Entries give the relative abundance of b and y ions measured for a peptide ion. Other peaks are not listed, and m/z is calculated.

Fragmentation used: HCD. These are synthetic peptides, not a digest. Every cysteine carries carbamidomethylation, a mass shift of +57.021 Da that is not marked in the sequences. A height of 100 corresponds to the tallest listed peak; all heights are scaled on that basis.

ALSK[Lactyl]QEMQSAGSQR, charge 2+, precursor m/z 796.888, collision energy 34
1. Peak: 175.119, Intensity: 100 = y(1)+
2. Peak: 185.128, Intensity: 26 = b(2)+
3. Peak: 447.231, Intensity: 39 = y(4)+
4. Peak: 518.268, Intensity: 32 = y(5)+
5. Peak: 605.300, Intensity: 53 = y(6)+
6. Peak: 733.359, Intensity: 27 = y(7)+
7. Peak: 864.399, Intensity: 54 = y(8)+
8. Peak: 993.442, Intensity: 28 = y(9)+
9. Peak: 1121.500, Intensity: 37 = y(10)+

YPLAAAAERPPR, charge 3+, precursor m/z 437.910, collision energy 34
1. Peak: 175.119, Intensity: 18 = y(1)+
2. Peak: 185.116, Intensity: 1 = y(3)++
3. Peak: 261.123, Intensity: 6 = b(2)+
4. Peak: 263.166, Intensity: 10 = y(4)++
5. Peak: 272.172, Intensity: 2 = y(2)+
6. Peak: 327.688, Intensity: 1 = y(5)++
7. Peak: 363.206, Intensity: 2 = y(6)++
8. Peak: 369.224, Intensity: 15 = y(3)+
9. Peak: 374.207, Intensity: 1 = b(3)+
10. Peak: 398.725, Intensity: 6 = y(7)++
11. Peak: 434.243, Intensity: 20 = y(8)++
12. Peak: 469.762, Intensity: 100 = y(9)++
13. Peak: 525.326, Intensity: 4 = y(4)+
14. Peak: 526.304, Intensity: 99 = y(10)++
15. Peak: 569.306, Intensity: 1 = b(11)++
16. Peak: 574.830, Intensity: 36 = y(11)++
17. Peak: 725.405, Intensity: 3 = y(6)+
18. Peak: 796.442, Intensity: 3 = y(7)+
19. Peak: 867.480, Intensity: 3 = y(8)+
20. Peak: 938.517, Intensity: 5 = y(9)+
21. Peak: 1051.601, Intensity: 1 = y(10)+

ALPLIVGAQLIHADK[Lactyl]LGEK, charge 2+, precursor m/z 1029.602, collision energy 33
1. Peak: 147.113, Intensity: 18 = y(1)+
2. Peak: 185.128, Intensity: 16 = b(2)+
3. Peak: 276.155, Intensity: 6 = y(2)+
4. Peak: 282.181, Intensity: 54 = b(3)+
5. Peak: 333.177, Intensity: 20 = y(3)+
6. Peak: 395.265, Intensity: 50 = b(4)+
7. Peak: 446.261, Intensity: 8 = y(4)+
8. Peak: 508.349, Intensity: 35 = b(5)+
9. Peak: 646.377, Intensity: 17 = y(5)+
10. Peak: 726.396, Intensity: 17 = y(13)++
11. Peak: 761.404, Intensity: 14 = y(6)+
12. Peak: 775.930, Intensity: 9 = y(14)++
13. Peak: 832.441, Intensity: 27 = y(7)+
14. Peak: 937.541, Intensity: 41 = y(17)++
15. Peak: 969.500, Intensity: 66 = y(8)+
16. Peak: 1082.584, Intensity: 37 = y(9)+
17. Peak: 1195.668, Intensity: 26 = y(10)+
18. Peak: 1323.727, Intensity: 15 = y(11)+
19. Peak: 1394.764, Intensity: 21 = y(12)+
20. Peak: 1451.785, Intensity: 100 = y(13)+
21. Peak: 1550.854, Intensity: 64 = y(14)+
22. Peak: 1663.938, Intensity: 10 = y(15)+
23. Peak: 1777.022, Intensity: 7 = y(16)+

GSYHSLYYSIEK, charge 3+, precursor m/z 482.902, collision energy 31
1. Peak: 145.061, Intensity: 9 = b(2)+
2. Peak: 147.113, Intensity: 100 = y(1)+
3. Peak: 238.639, Intensity: 1 = y(4)++
4. Peak: 276.155, Intensity: 28 = y(2)+
5. Peak: 320.171, Intensity: 9 = y(5)++
6. Peak: 389.239, Intensity: 22 = y(3)+
7. Peak: 401.703, Intensity: 5 = y(6)++
8. Peak: 445.183, Intensity: 5 = b(4)+
9. Peak: 476.271, Intensity: 48 = y(4)+
10. Peak: 532.215, Intensity: 6 = b(5)+
11. Peak: 570.290, Intensity: 9 = y(9)++
12. Peak: 639.335, Intensity: 42 = y(5)+
13. Peak: 645.299, Intensity: 21 = b(6)+
14. Peak: 695.338, Intensity: 4 = y(11)++
15. Peak: 802.398, Intensity: 16 = y(6)+
16. Peak: 808.362, Intensity: 8 = b(7)+
17. Peak: 1002.514, Intensity: 3 = y(8)+

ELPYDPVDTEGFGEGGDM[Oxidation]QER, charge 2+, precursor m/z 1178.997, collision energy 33
1. Peak: 175.119, Intensity: 38 = y(1)+
2. Peak: 243.134, Intensity: 54 = b(2)+
3. Peak: 579.255, Intensity: 60 = y(4)+
4. Peak: 808.325, Intensity: 59 = y(7)+
5. Peak: 870.362, Intensity: 36 = y(16)++
6. Peak: 994.389, Intensity: 100 = y(9)+
7. Peak: 1141.458, Intensity: 49 = y(10)+
8. Peak: 1198.479, Intensity: 77 = y(11)+
9. Peak: 1428.570, Intensity: 87 = y(13)+
10. Peak: 1543.597, Intensity: 70 = y(14)+
11. Peak: 1642.665, Intensity: 29 = y(15)+
12. Peak: 1739.718, Intensity: 98 = y(16)+

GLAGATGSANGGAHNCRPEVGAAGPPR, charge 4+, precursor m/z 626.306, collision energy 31
1. Peak: 171.113, Intensity: 100 = b(2)+
2. Peak: 175.119, Intensity: 9 = y(1)+
3. Peak: 242.150, Intensity: 19 = b(3)+
4. Peak: 272.172, Intensity: 6 = y(2)+
5. Peak: 299.171, Intensity: 11 = b(4)+
6. Peak: 370.208, Intensity: 8 = b(5)+
7. Peak: 426.246, Intensity: 8 = y(4)+
8. Peak: 427.230, Intensity: 1 = y(9)++
9. Peak: 471.256, Intensity: 2 = b(6)+
10. Peak: 497.283, Intensity: 4 = y(5)+
11. Peak: 506.585, Intensity: 3 = y(14)+++
12. Peak: 530.264, Intensity: 9 = y(15)+++
13. Peak: 553.807, Intensity: 1 = y(11)++
14. Peak: 561.768, Intensity: 12 = b(14)++
15. Peak: 568.278, Intensity: 2 = y(17)+++
16. Peak: 568.320, Intensity: 1 = y(6)+
17. Peak: 606.292, Intensity: 26 = y(18)+++
18. Peak: 625.342, Intensity: 6 = y(7)+
19. Peak: 629.971, Intensity: 16 = y(19)+++
20. Peak: 633.822, Intensity: 7 = y(12)++
21. Peak: 658.982, Intensity: 11 = y(20)+++
22. Peak: 677.989, Intensity: 37 = y(21)+++
23. Peak: 690.844, Intensity: 11 = y(13)++
24. Peak: 711.672, Intensity: 84 = y(22)+++
25. Peak: 712.000, Intensity: 54 = b(24)+++
26. Peak: 724.410, Intensity: 1 = y(8)+
27. Peak: 735.351, Intensity: 18 = y(23)+++
28. Peak: 744.351, Intensity: 3 = b(25)+++
29. Peak: 754.358, Intensity: 29 = y(24)+++
30. Peak: 759.373, Intensity: 16 = y(14)++
31. Peak: 778.037, Intensity: 25 = y(25)+++
32. Peak: 794.892, Intensity: 4 = y(15)++
33. Peak: 823.402, Intensity: 6 = y(16)++
34. Peak: 851.913, Intensity: 32 = y(17)++
35. Peak: 908.935, Intensity: 15 = y(18)++
36. Peak: 939.437, Intensity: 1 = b(20)++
37. Peak: 944.453, Intensity: 20 = y(19)++
38. Peak: 950.505, Intensity: 9 = y(10)+
39. Peak: 987.969, Intensity: 11 = y(20)++
40. Peak: 1016.480, Intensity: 9 = y(21)++
41. Peak: 1038.985, Intensity: 1 = b(23)++

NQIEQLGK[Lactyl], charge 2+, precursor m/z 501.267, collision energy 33
1. Peak: 243.109, Intensity: 29 = b(2)+
2. Peak: 276.155, Intensity: 13 = y(2)+
3. Peak: 389.239, Intensity: 13 = y(3)+
4. Peak: 517.298, Intensity: 18 = y(4)+
5. Peak: 646.341, Intensity: 40 = y(5)+
6. Peak: 759.425, Intensity: 100 = y(6)+
7. Peak: 887.483, Intensity: 5 = y(7)+

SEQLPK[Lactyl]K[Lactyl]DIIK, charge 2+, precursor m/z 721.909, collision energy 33
1. Peak: 147.113, Intensity: 8 = y(1)+
2. Peak: 217.082, Intensity: 22 = b(2)+
3. Peak: 260.197, Intensity: 3 = y(2)+
4. Peak: 345.140, Intensity: 43 = b(3)+
5. Peak: 373.281, Intensity: 2 = y(3)+
6. Peak: 458.225, Intensity: 6 = b(4)+
7. Peak: 488.308, Intensity: 5 = y(4)+
8. Peak: 493.300, Intensity: 25 = y(7)++
9. Peak: 549.842, Intensity: 2 = y(8)++
10. Peak: 688.424, Intensity: 9 = y(5)+
11. Peak: 888.540, Intensity: 5 = y(6)+
12. Peak: 985.593, Intensity: 100 = y(7)+
13. Peak: 1070.536, Intensity: 1 = b(8)+
14. Peak: 1098.677, Intensity: 18 = y(8)+
15. Peak: 1226.735, Intensity: 2 = y(9)+

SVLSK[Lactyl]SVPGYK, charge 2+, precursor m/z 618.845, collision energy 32
1. Peak: 147.113, Intensity: 94 = y(1)+
2. Peak: 187.108, Intensity: 83 = b(2)+
3. Peak: 294.174, Intensity: 3 = b(5)++
4. Peak: 300.192, Intensity: 10 = b(3)+
5. Peak: 310.176, Intensity: 14 = y(2)+
6. Peak: 367.198, Intensity: 16 = y(3)+
7. Peak: 387.224, Intensity: 9 = b(4)+
8. Peak: 425.737, Intensity: 9 = y(7)++
9. Peak: 464.250, Intensity: 100 = y(4)+
10. Peak: 469.253, Intensity: 11 = y(8)++
11. Peak: 525.795, Intensity: 5 = y(9)++
12. Peak: 563.319, Intensity: 6 = y(5)+
13. Peak: 575.329, Intensity: 1 = y(10)++
14. Peak: 650.351, Intensity: 31 = y(6)+
15. Peak: 850.467, Intensity: 17 = y(7)+
16. Peak: 937.499, Intensity: 39 = y(8)+
17. Peak: 1050.583, Intensity: 22 = y(9)+

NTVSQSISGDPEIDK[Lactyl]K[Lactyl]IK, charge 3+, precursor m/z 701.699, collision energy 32
1. Peak: 147.113, Intensity: 69 = y(1)+
2. Peak: 216.098, Intensity: 64 = b(2)+
3. Peak: 260.197, Intensity: 28 = y(2)+
4. Peak: 315.166, Intensity: 15 = b(3)+
5. Peak: 388.232, Intensity: 5 = y(5)++
6. Peak: 402.198, Intensity: 5 = b(4)+
7. Peak: 444.774, Intensity: 4 = y(6)++
8. Peak: 460.313, Intensity: 5 = y(3)+
9. Peak: 530.257, Intensity: 6 = b(5)+
10. Peak: 557.821, Intensity: 100 = y(8)++
11. Peak: 617.289, Intensity: 6 = b(6)+
12. Peak: 643.846, Intensity: 5 = y(10)++
13. Peak: 660.429, Intensity: 18 = y(4)+
14. Peak: 730.373, Intensity: 4 = b(7)+
15. Peak: 775.456, Intensity: 44 = y(5)+
16. Peak: 817.405, Intensity: 1 = b(8)+
17. Peak: 888.540, Intensity: 37 = y(6)+
18. Peak: 989.453, Intensity: 11 = b(10)+
19. Peak: 1017.583, Intensity: 27 = y(7)+
20. Peak: 1086.506, Intensity: 6 = b(11)+
21. Peak: 1114.635, Intensity: 62 = y(8)+
22. Peak: 1215.549, Intensity: 2 = b(12)+
23. Peak: 1229.662, Intensity: 3 = y(9)+
24. Peak: 1286.684, Intensity: 2 = y(10)+
25. Peak: 1328.633, Intensity: 1 = b(13)+
26. Peak: 1373.716, Intensity: 18 = y(11)+
27. Peak: 1573.832, Intensity: 2 = y(13)+

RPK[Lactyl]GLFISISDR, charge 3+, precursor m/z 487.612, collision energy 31
1. Peak: 175.119, Intensity: 30 = y(1)+
2. Peak: 227.642, Intensity: 2 = b(3)++
3. Peak: 245.635, Intensity: 3 = y(4)++
4. Peak: 254.161, Intensity: 2 = b(2)+
5. Peak: 256.153, Intensity: 3 = b(4)++
6. Peak: 289.151, Intensity: 1 = y(5)++
7. Peak: 290.146, Intensity: 4 = y(2)+
8. Peak: 312.695, Intensity: 2 = b(5)++
9. Peak: 345.693, Intensity: 1 = y(6)++
10. Peak: 377.178, Intensity: 38 = y(3)+
11. Peak: 386.229, Intensity: 6 = b(6)++
12. Peak: 442.771, Intensity: 4 = b(7)++
13. Peak: 454.277, Intensity: 1 = b(3)+
14. Peak: 486.287, Intensity: 5 = b(8)++
15. Peak: 490.262, Intensity: 26 = y(4)+
16. Peak: 504.280, Intensity: 1 = y(9)++
17. Peak: 511.299, Intensity: 16 = b(4)+
18. Peak: 542.829, Intensity: 1 = b(9)++
19. Peak: 577.294, Intensity: 100 = y(5)+
20. Peak: 604.338, Intensity: 1 = y(10)++
21. Peak: 624.383, Intensity: 53 = b(5)+
22. Peak: 690.378, Intensity: 22 = y(6)+
23. Peak: 771.451, Intensity: 69 = b(6)+
24. Peak: 837.446, Intensity: 4 = y(7)+
25. Peak: 884.535, Intensity: 8 = b(7)+
26. Peak: 971.567, Intensity: 5 = b(8)+
27. Peak: 1007.552, Intensity: 1 = y(9)+

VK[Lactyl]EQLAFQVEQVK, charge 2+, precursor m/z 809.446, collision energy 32
1. Peak: 147.113, Intensity: 62 = y(1)+
2. Peak: 246.181, Intensity: 19 = y(2)+
3. Peak: 300.192, Intensity: 98 = b(2)+
4. Peak: 374.240, Intensity: 11 = y(3)+
5. Peak: 429.234, Intensity: 72 = b(3)+
6. Peak: 503.282, Intensity: 40 = y(4)+
7. Peak: 557.293, Intensity: 25 = b(4)+
8. Peak: 558.308, Intensity: 1 = b(9)++
9. Peak: 602.351, Intensity: 17 = y(5)+
10. Peak: 670.377, Intensity: 15 = b(5)+
11. Peak: 730.409, Intensity: 44 = y(6)+
12. Peak: 736.393, Intensity: 5 = b(12)++
13. Peak: 741.414, Intensity: 15 = b(6)+
14. Peak: 877.478, Intensity: 60 = y(7)+
15. Peak: 948.515, Intensity: 100 = y(8)+
16. Peak: 1016.541, Intensity: 4 = b(8)+
17. Peak: 1061.599, Intensity: 47 = y(9)+
18. Peak: 1115.609, Intensity: 6 = b(9)+
19. Peak: 1189.658, Intensity: 26 = y(10)+
20. Peak: 1244.652, Intensity: 2 = b(10)+
21. Peak: 1318.700, Intensity: 56 = y(11)+
22. Peak: 1471.779, Intensity: 2 = b(12)+

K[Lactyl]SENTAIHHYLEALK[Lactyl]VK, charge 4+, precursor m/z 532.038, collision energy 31
1. Peak: 147.113, Intensity: 4 = y(1)+
2. Peak: 246.181, Intensity: 2 = y(2)+
3. Peak: 266.124, Intensity: 1 = b(4)++
4. Peak: 280.194, Intensity: 1 = y(4)++
5. Peak: 315.713, Intensity: 1 = y(5)++
6. Peak: 316.648, Intensity: 1 = b(5)++
7. Peak: 364.181, Intensity: 1 = b(9)+++
8. Peak: 380.234, Intensity: 1 = y(6)++
9. Peak: 408.709, Intensity: 1 = b(7)++
10. Peak: 437.247, Intensity: 1 = y(10)+++
11. Peak: 446.297, Intensity: 4 = y(3)+
12. Peak: 456.230, Intensity: 1 = b(11)+++
13. Peak: 499.244, Intensity: 1 = b(12)+++
14. Peak: 518.308, Intensity: 1 = y(8)++
15. Peak: 522.923, Intensity: 1 = b(13)+++
16. Peak: 532.303, Intensity: 100 = y(13)+++
17. Peak: 545.767, Intensity: 4 = b(9)++
18. Peak: 559.381, Intensity: 4 = y(4)+
19. Peak: 570.318, Intensity: 1 = y(14)+++
20. Peak: 586.837, Intensity: 1 = y(9)++
21. Peak: 627.299, Intensity: 4 = b(10)++
22. Peak: 630.419, Intensity: 4 = y(5)+
23. Peak: 632.289, Intensity: 2 = b(5)+
24. Peak: 642.342, Intensity: 1 = y(16)+++
25. Peak: 655.367, Intensity: 2 = y(10)++
26. Peak: 683.841, Intensity: 1 = b(11)++
27. Peak: 703.326, Intensity: 1 = b(6)+
28. Peak: 711.909, Intensity: 1 = y(11)++
29. Peak: 747.427, Intensity: 1 = y(12)++
30. Peak: 748.362, Intensity: 1 = b(12)++
31. Peak: 759.461, Intensity: 8 = y(6)+
32. Peak: 783.881, Intensity: 1 = b(13)++
33. Peak: 797.951, Intensity: 1 = y(13)++
34. Peak: 816.410, Intensity: 1 = b(7)+
35. Peak: 854.973, Intensity: 1 = y(14)++
36. Peak: 872.545, Intensity: 1 = y(7)+
37. Peak: 953.469, Intensity: 1 = b(8)+
38. Peak: 1035.609, Intensity: 1 = y(8)+
39. Peak: 1090.528, Intensity: 1 = b(9)+
40. Peak: 1172.667, Intensity: 1 = y(9)+
41. Peak: 1309.726, Intensity: 1 = y(10)+
42. Peak: 1679.839, Intensity: 1 = b(14)+

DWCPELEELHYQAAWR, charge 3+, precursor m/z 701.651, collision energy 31
1. Peak: 175.119, Intensity: 29 = y(1)+
2. Peak: 302.114, Intensity: 60 = b(2)+
3. Peak: 361.198, Intensity: 3 = y(2)+
4. Peak: 432.235, Intensity: 13 = y(3)+
5. Peak: 462.144, Intensity: 19 = b(3)+
6. Peak: 466.230, Intensity: 21 = y(7)++
7. Peak: 503.272, Intensity: 19 = y(4)+
8. Peak: 522.772, Intensity: 1 = y(8)++
9. Peak: 587.294, Intensity: 3 = y(9)++
10. Peak: 631.331, Intensity: 31 = y(5)+
11. Peak: 651.815, Intensity: 6 = y(10)++
12. Peak: 708.357, Intensity: 21 = y(11)++
13. Peak: 772.878, Intensity: 19 = y(12)++
14. Peak: 794.394, Intensity: 30 = y(6)+
15. Peak: 821.405, Intensity: 100 = y(13)++
16. Peak: 901.420, Intensity: 23 = y(14)++
17. Peak: 931.453, Intensity: 49 = y(7)+
18. Peak: 1044.537, Intensity: 12 = y(8)+
19. Peak: 1172.493, Intensity: 1 = b(9)+
20. Peak: 1173.580, Intensity: 9 = y(9)+
21. Peak: 1302.623, Intensity: 14 = y(10)+
22. Peak: 1415.707, Intensity: 10 = y(11)+
23. Peak: 1544.749, Intensity: 2 = y(12)+